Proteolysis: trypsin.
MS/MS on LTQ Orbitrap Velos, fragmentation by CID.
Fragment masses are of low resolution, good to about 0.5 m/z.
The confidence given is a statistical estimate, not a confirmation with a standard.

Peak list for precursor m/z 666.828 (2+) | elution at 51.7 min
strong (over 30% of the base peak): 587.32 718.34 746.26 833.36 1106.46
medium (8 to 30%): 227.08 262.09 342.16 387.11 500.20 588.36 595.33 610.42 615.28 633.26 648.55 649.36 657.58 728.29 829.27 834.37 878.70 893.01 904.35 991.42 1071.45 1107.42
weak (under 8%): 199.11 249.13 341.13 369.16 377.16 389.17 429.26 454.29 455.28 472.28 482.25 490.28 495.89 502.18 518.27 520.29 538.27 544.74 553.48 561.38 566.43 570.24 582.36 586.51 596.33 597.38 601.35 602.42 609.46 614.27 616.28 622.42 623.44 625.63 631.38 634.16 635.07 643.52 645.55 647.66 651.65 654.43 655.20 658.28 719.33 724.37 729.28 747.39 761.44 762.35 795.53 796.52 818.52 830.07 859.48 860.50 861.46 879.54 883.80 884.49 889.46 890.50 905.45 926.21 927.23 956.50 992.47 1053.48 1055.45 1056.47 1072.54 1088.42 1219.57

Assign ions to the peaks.
262.09 (y2); 377.16 (y3); 490.28 (y4); 587.32 (y5); 718.34 (y6); 833.36 (y7); 904.35 (y8); 991.42 (y9); 1106.46 (y10); 1219.57 (y11); 610.42 (y11^2); 227.08 (b2); 342.16 (b3); 429.26 (b4); 500.20 (b5); 615.28 (b6); 746.26 (b7); 956.50 (b9); 1071.45 (b10); 570.24 (y5-NH3); 1088.42 (y10-H2O); 482.25 (b5-H2O); 728.29 (b7-H2O); 1053.48 (b10-H2O); 199.11 (a2); 657.58 (precursor-H2O^2); 588.36 (y5 M+1); 616.28 (b6 M+1); 719.33 (y6 M+1); 729.28 (b7-H2O M+1); 747.39 (b7 M+1); 834.37 (y7 M+1); 905.45 (y8 M+1); 992.47 (y9 M+1); 1072.54 (b10 M+1); 1107.42 (y10 M+1)

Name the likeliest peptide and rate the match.
ILDSADMPLDSR (0.99)

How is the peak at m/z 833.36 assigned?
The peak at m/z 833.36 is assigned to y7, which represents the last 7 residues (DMPLDSR), charge 1+.